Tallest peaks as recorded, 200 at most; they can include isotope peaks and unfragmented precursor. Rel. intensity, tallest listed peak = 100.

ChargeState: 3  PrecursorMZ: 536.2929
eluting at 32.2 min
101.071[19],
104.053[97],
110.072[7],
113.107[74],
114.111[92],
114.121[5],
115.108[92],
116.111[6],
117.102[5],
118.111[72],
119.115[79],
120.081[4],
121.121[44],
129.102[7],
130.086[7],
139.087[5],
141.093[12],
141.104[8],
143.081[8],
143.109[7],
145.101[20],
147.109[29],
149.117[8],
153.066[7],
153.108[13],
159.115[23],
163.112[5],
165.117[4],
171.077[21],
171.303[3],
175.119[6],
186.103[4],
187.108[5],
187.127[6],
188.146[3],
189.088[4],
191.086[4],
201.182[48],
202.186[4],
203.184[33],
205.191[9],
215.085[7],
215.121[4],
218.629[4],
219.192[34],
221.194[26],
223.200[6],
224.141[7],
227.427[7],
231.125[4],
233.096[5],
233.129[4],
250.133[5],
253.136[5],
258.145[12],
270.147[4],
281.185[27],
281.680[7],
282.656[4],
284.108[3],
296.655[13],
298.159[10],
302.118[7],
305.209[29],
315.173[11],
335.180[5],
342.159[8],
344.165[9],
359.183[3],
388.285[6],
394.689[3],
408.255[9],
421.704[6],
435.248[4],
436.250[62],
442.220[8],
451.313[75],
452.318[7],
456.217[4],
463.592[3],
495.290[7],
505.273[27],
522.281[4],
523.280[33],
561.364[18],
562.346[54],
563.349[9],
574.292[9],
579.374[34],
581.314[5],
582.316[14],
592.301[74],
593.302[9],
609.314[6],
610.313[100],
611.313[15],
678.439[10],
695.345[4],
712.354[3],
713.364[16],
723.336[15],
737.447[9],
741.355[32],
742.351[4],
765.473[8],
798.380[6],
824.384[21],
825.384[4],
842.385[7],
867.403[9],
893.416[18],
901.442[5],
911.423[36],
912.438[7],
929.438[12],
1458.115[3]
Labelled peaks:
451.31 y1 +K(itraq8)
579.37 y2 +Q
678.44 y3 +V
765.47 y4 +S
436.25 b1 +(itraq8)-M
523.28 b2 +S
610.31 b3 +S
741.36 b4 +M
929.44 b6 +TS
561.36 y2-H2O
562.35 y2-NH3
281.68 y2-NH3++
505.27 b2-H2O
592.30 b3-H2O
723.34 b4-H2O
824.38 b5-H2O
911.42 b6-H2O
408.26 a1
495.29 a2
582.32 a3
901.44 a6
171.08 internal-TS-H2O
187.11 internal-SV
189.09 internal-TS
215.09 internal-MT-H2O
233.10 internal-MT
101.07 immonium Q
104.05 immonium M
305.21 intact tag
113.11 reporter ion
114.11 reporter ion
114.12 reporter ion
115.11 reporter ion
116.11 reporter ion
117.10 reporter ion
118.11 reporter ion
119.12 reporter ion
121.12 reporter ion
452.32 y1 isotope
563.35 y2-NH3 isotope
593.30 b3-H2O isotope
611.31 b3 isotope
825.38 b5-H2O isotope
Putative peptide: (itraq8)-MSSMTSVQK(itraq8) (99%)
Modified residues: an iTRAQ 8-plex tag on the N-terminus and an iTRAQ 8-plex tag on K9 | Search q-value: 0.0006

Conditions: organism=Capra hircus. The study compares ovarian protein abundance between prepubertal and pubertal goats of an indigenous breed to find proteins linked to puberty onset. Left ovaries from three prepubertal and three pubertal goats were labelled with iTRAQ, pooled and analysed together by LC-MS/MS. Conditions of this sample: strain: Anhui white goat; material: ovary; itraq mix: prepubertal and pubertal ovaries. Cleaved with trypsin. Instrument | Q Exactive HF.